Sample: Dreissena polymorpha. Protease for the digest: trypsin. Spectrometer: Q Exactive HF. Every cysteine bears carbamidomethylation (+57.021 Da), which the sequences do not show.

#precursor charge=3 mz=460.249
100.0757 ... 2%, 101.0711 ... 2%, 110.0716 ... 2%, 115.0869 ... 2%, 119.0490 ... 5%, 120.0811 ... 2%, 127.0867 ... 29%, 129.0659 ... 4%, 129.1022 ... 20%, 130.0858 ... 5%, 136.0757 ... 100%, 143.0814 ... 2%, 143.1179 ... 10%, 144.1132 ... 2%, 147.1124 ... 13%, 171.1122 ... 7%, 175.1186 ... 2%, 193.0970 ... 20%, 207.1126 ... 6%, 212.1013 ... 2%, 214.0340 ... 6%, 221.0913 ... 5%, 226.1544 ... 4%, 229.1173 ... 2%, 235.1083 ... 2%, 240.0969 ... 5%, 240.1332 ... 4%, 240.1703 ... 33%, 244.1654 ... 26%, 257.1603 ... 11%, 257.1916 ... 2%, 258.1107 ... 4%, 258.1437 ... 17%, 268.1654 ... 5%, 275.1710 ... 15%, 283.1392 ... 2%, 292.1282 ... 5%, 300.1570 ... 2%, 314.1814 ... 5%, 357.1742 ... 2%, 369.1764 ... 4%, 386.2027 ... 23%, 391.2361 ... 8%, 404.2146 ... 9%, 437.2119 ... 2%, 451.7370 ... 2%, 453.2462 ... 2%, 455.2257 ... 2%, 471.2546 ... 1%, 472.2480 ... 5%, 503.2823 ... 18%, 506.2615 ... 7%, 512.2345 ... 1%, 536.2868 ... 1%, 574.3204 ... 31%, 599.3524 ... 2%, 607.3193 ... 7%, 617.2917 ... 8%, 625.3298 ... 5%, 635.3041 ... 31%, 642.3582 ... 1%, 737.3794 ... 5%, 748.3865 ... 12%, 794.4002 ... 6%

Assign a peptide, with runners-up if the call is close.
AAK(+43.01)TGLGYAVEQK, 0.85 / anything else, 0.15

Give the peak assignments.
136.0757 is immonium Y, 574.3204 is y5, 386.2027 is y3-H2O, 193.0970 is int. GY-CO, 129.1022 is y1-H2O, 503.2823 is y4, 258.1437 is y2-NH3, 275.1710 is y2, 147.1124 is y1, 257.1603 is y2-H2O, 143.1179 is int. GL-CO, 404.2146 is y3, 171.1122 is int. GL, 794.4002 is y7, 207.1126 is int. YA-CO, 314.1814 is b3, 221.0913 is int. GY, 625.3298 is b7-NH3, 292.1282 is int. GYA, 130.0858 is y1-NH3, 472.2480 is b5, 737.3794 is y6, 101.0711 is immonium Q, 455.2257 is b5-NH3, 235.1083 is int. YA, 229.1173 is int. VE, 115.0869 is a2, 300.1570 is int. AVE, 143.0814 is b2, 357.1742 is int. VEQ, 642.3582 is b7

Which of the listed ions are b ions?
b2, b3, b5 and b7.

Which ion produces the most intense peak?
It is immonium Y at m/z 136.0757: the immonium ion of tyrosine.